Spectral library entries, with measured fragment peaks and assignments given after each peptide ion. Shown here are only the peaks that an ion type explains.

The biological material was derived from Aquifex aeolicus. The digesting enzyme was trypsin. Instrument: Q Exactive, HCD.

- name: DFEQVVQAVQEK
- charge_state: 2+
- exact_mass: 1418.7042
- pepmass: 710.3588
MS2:
200.139, int 5 [int(QV-28)] / 228.135, int 10 [int(QV)]
235.108, int 94 [a2] / 240.098, int 23 [int(EQ-18)]
258.108, int 26 [int(EQ)] / 263.103, int 50 [b2]
276.156, int 8 [y2] / 277.118, int 6 [int(FE)]
299.171, int 8 [int(VQA)] / 339.165, int 12 [int(EQV-18)]
357.176, int 6 [int(EQV)] / 386.204, int 14 [y3-18]
387.187, int 15 [y3-17] / 392.145, int 30 [b3]
398.240, int 7 [int(VVQA)] / 404.214, int 22 [y3]
405.175, int 6 [int(FEQ)] / 503.282, int 22 [y4]
505.782, int 7 [y9-18(2+)] / 520.204, int 24 [b4]
574.321, int 36 [y5] / 619.272, int 23 [b5]
684.365, int 8 [y6-18] / 685.355, int 21 [y6-17]
702.380, int 45 [y6] / 801.446, int 100 [y7]
900.516, int 48 [y8] / 1011.549, int 13 [y9-17]
1028.572, int 24 [y9] / 1157.620, int 12 [y10]
END
Chance of being right: 0.99

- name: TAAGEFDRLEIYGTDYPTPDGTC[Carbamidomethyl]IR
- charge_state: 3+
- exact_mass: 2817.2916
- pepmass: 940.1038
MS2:
171.113, int 8 [int(PT-28)] / 173.092, int 14 [b2]
199.108, int 12 [int(PT)] / 409.694, int 21 [y7(2+)]
437.166, int 16 [int(YGTD)] / 508.745, int 12 [y9(2+)]
545.761, int 6 [b10(2+)] / 590.277, int 6 [y10(2+)]
606.306, int 28 [y5] / 721.329, int 6 [y6]
818.381, int 54 [y7] / 919.429, int 15 [y8]
998.472, int 9 [y9-18] / 1016.481, int 100 [y9]
1090.516, int 30 [b10] / 1179.547, int 15 [y10]
1203.599, int 32 [b11] / 1294.570, int 8 [y11]
1366.663, int 11 [b12] / 1423.686, int 6 [b13]
1452.646, int 6 [y13] / 1639.763, int 27 [b15]
1802.816, int 15 [b16]
END
Chance of being right: 0.99

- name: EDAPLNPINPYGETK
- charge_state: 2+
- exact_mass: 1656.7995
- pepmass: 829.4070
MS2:
183.149, int 19 [int(PL-28)] / 211.144, int 13 [int(PL)]
245.077, int 10 [b2] / 248.161, int 7 [y2]
298.103, int 3 [b3-18] / 316.113, int 4 [b3]
325.187, int 45 [int(PLN)] / 395.156, int 9 [b4-18]
396.225, int 5 [int(APLN)] / 413.170, int 3 [b4]
434.225, int 8 [y4] / 498.259, int 4 [a5]
526.253, int 4 [b5] / 566.791, int 4 [y10(2+)]
640.294, int 6 [b6] / 671.854, int 15 [y12(2+)]
694.340, int 40 [y6] / 791.356, int 3 [y7-17]
808.383, int 25 [y7] / 921.468, int 5 [y8]
1018.521, int 100 [y9] / 1114.556, int 4 [y10-18]
1132.566, int 29 [y10] / 1245.655, int 7 [y11]
1342.708, int 8 [y12]
END
Chance of being right: 0.99